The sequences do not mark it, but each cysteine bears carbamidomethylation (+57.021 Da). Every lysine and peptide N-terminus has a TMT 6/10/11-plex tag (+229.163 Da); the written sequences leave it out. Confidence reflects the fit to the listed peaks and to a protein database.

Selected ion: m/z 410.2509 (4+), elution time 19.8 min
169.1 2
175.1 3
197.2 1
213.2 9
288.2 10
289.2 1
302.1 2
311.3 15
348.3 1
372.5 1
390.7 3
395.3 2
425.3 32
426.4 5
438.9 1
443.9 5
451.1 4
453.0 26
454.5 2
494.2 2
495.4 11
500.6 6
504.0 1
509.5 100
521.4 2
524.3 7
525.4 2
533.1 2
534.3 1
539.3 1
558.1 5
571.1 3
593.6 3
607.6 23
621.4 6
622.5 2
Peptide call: RFQGVSLPVHLR (99%)
PTMs: only the fixed ones; Elemental formula: C72[13C]4H125N22[15N]O17; Precursor mass error: +1.0 ppm; Cleavages seen: 6 of 11; Precursor neutral mass: 1636.974 Da; Residues whose order the peaks leave open: R1-S6
Marked peaks:
m/z 509.5: b7++
m/z 425.3: y3+
m/z 453.0: b6++
m/z 607.6: b9++
m/z 311.3: y5++
m/z 288.2: y2+
m/z 213.2: y3++
m/z 524.3: y4+
m/z 621.4: y5+
m/z 426.4: y3+ 13C
m/z 443.9: b6-H2O++
m/z 558.1: b8++
m/z 175.1: y1+
m/z 622.5: y5+ 13C
m/z 525.4: y4+ 13C

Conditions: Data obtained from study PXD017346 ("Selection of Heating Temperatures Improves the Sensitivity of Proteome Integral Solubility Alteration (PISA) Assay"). Sample species: Homo sapiens. Sample details: material: cell line lysate. Proteins were subjected to digestion with trypsin. MS instrument: Orbitrap Fusion | fragmentation: CID. The fragment scans are low resolution (about ±0.5 m/z).